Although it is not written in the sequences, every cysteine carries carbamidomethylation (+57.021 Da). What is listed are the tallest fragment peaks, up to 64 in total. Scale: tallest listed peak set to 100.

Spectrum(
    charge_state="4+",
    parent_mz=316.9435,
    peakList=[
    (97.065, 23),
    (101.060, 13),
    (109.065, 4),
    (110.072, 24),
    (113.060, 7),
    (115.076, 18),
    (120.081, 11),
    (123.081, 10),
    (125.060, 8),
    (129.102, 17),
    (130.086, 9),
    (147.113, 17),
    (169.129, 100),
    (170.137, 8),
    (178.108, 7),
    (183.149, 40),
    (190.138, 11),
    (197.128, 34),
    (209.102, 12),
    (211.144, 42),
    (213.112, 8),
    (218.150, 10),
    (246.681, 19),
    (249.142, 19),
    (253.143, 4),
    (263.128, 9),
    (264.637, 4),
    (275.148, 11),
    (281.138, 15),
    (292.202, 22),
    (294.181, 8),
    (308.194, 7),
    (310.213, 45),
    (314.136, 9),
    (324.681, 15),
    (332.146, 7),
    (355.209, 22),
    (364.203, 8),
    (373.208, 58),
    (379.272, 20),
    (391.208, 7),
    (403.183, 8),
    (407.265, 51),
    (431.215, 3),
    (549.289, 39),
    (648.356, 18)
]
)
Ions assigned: {"147.113": "y(1) +K", "218.150": "y(2) +A", "355.209": "y(3) +H", "178.108": "y(3)++", "549.289": "y(5) +GH", "275.148": "y(5)++", "648.356": "y(6) +V", "324.681": "y(6)++", "373.208": "y(7)++ +P", "249.142": "y(7)+++", "211.144": "b(2) +LP", "310.213": "b(3) +V", "407.265": "b(4) +P", "129.102": "y(1)-H2O", "130.086": "y(1)-NH3", "292.202": "b(3)-H2O", "183.149": "a(2)", "379.272": "a(4)", "197.128": "int. PV", "209.102": "int. HA", "294.181": "int. PVP", "308.194": "int. PIP", "332.146": "int. GHH", "391.208": "int. PVGH", "403.183": "int. GHHA", "431.215": "int. VGHH", "110.072": "immonium H"}
Best hit: LPVPIPVGHHAK
Estimated confidence: 99%
Calculated mass: 1263.7452 Da; Precursor mass error: -0.2 ppm; Intensity explained: 66%; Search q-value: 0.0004; Order taken from the database: L1-P2, G8-H9

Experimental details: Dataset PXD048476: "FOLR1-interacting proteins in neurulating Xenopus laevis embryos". The sample under study is from Xenopus laevis. Proteolysis: trypsin. Instrument = Q Exactive.